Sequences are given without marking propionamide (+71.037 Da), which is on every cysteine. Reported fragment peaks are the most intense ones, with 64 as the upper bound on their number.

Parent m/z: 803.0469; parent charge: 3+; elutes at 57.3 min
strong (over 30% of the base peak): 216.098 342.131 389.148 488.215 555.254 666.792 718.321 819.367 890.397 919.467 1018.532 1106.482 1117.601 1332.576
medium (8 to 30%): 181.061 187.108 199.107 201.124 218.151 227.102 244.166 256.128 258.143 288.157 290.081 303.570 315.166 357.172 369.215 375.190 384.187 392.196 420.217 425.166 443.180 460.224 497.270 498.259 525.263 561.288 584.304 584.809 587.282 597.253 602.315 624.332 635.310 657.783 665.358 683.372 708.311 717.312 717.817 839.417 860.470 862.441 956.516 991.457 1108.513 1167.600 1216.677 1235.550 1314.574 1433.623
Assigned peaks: 218.151 (y2 +AK); 392.196 (y3 +C); 555.254 (y4 +Y); 718.321 (y5 +Y); 819.367 (y6 +T); 991.457 (y8 +TA); 1106.482 (y9 +D); 1332.576 (y11 +PE); 666.792 (y11^2); 1433.623 (y12 +T); 717.312 (y12^2); 216.098 (b2 +SQ); 315.166 (b3 +V); 602.315 (b6 +SLS); 201.124 (y2-NH3); 1314.574 (y11-H2O); 657.783 (y11-H2O^2); 708.311 (y12-H2O^2); 384.187 (b4-H2O); 497.270 (b5-H2O); 498.259 (b5-NH3); 584.304 (b6-H2O); 683.372 (b7-H2O); 187.108 (int VS); 199.107 (int TP); 227.102 (int PE); 288.157 (int SLS); 342.131 (int PED); 443.180 (int TPED); 717.817 (y12^2 iso1)
Plausible peptides:
* SQVSLSVSSVTPEDTATYYCAK, 99%
Molecular formula: C103H163N25O39S | Theoretical neutral mass: 2406.1261 Da | Error: -3.0 ppm | Intensity explained: 56% | Cleavages seen: 12 of 21 | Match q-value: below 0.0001 | Observed mass: 2406.119 Da
Another precursor seems to contribute: CDVVVVGGGISGMAAAK, 2+, precursor 802.91. Ions: 290.081 (b2); 389.148 (b3); 488.215 (b4); 587.282 (b5); 862.441 (y10); 919.467 (y11); 1018.532 (y12); 1117.601 (y13); 1216.677 (y14)

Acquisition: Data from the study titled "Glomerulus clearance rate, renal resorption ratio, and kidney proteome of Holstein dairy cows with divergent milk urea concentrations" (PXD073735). In terms of species, the sample is from Bos taurus. Sample conditions: strain: German Holstein; material: kidney cortex and medulla; medium: total mixed ration, 15% crude protein. Digestion protease: trypsin. MS used: Q Exactive HF.